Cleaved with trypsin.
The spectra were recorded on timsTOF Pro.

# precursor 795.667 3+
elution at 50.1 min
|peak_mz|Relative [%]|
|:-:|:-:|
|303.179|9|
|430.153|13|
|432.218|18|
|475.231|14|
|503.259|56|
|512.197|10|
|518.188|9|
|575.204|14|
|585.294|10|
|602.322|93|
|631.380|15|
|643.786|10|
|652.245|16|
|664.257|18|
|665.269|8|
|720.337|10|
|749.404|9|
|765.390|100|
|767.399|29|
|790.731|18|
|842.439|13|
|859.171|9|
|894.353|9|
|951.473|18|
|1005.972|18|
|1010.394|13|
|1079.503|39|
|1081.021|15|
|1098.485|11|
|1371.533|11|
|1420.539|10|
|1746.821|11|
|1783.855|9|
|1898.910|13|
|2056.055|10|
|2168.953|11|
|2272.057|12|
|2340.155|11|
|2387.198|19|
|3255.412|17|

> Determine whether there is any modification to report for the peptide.
Yes (oxidation on M11).

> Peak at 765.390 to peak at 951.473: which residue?
A gap of 186.083 fits tryptophan (W), residue mass 186.079.

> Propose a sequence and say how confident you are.
AENDYATEDFM[Oxidation]MWYVAEQR (very likely, 90%); AENDYATEDFMM[Oxidation]WYVAEQR (long shot, 10%)
The site of the modification is ambiguous.

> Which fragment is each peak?
* 303.179 = y2
* 430.153 = b4
* 432.218 = y3
* 503.259 = y4
* 575.204 = b5-H2O
* 585.294 = y5-NH3
* 602.322 = y5
* 664.257 = b6
* 765.390 = y6
* 894.353 = b8
* 951.473 = y7